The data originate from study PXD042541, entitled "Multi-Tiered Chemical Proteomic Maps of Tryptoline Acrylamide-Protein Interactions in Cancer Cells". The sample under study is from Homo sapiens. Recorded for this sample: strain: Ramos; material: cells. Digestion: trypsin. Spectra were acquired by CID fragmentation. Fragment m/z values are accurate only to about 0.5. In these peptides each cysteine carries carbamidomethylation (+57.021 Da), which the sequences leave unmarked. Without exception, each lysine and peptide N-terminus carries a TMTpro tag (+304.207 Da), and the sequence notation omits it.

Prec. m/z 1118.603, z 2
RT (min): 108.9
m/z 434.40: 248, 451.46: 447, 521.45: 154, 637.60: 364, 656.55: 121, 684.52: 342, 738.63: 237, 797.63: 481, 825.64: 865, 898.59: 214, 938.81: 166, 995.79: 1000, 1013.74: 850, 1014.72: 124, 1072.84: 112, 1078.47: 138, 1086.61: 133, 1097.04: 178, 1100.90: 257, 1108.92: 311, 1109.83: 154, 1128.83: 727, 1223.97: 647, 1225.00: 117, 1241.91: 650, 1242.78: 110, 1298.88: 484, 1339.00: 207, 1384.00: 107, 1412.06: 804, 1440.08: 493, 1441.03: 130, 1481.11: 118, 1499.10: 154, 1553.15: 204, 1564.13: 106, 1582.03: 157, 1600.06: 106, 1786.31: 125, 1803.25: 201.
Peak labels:
- y1, 451.46
- y2, 637.60
- y3, 738.63
- y4, 825.64
- y5, 938.81
- y6, 995.79
- y7, 1108.92
- y8, 1223.97
- y9, 1339.00
- y10, 1440.08
- y11, 1553.15
- y13, 1803.25
- b1, 434.40
- b2, 521.45
- b3, 684.52
- b4, 797.63
- b5, 898.59
- b6, 1013.74
- b7, 1128.83
- b8, 1241.91
- b9, 1298.88
- b10, 1412.06
- b11, 1499.10
- b12, 1600.06
- b13, 1786.31
- b11-H2O, 1481.11
- b12-H2O, 1582.03
- a3, 656.55
- a10, 1384.00
- b6 13C, 1014.72
- y8 13C, 1225.00
- b8 13C, 1242.78
- y10 13C, 1441.03
Call: ESYITDDIGISTWK (0.99)
Modifications: only the fixed ones | Calculated mass: 2235.1920 Da | From protein: All trans-polyprenyl-diphosphate synthase PDSS2 (PDSS2, Q86YH6) | Residues: 235-248 | Species: Homo sapiens | Observed mass: 2235.191 Da | Order not fixed by the main ion series: none